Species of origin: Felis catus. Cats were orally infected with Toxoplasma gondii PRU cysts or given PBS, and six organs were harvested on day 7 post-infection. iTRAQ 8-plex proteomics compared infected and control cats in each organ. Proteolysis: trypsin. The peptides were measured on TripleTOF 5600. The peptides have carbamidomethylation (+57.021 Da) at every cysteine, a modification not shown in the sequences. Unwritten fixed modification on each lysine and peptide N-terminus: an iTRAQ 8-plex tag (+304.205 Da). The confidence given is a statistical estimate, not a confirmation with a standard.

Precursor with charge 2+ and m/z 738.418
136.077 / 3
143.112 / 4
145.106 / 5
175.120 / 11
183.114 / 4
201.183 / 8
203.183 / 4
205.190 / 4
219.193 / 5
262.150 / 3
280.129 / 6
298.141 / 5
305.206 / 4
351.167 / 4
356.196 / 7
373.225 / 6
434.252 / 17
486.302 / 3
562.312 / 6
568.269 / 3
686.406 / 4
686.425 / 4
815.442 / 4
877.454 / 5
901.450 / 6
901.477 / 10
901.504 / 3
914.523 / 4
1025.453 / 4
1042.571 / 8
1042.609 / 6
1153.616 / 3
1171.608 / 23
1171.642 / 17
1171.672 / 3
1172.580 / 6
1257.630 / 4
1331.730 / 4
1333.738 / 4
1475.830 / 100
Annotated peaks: 175.120 is y1, 373.225 is y3, 486.302 is y4, 686.425 is y6, 914.523 is y8, 1042.571 is y9, 434.252 is b1, 562.312 is b2, 877.454 is b5, 356.196 is y3-NH3, 1475.830 is parent
Potential peptides: {"EQVESLLPTR": 0.99}
PTMs: only the fixed ones
Theoretical neutral mass: 1474.8298 Da
Bonds covered: 7 of 9
Protein's organism: Felis catus
Order not shown by the fragments: V3-E4, P8-T9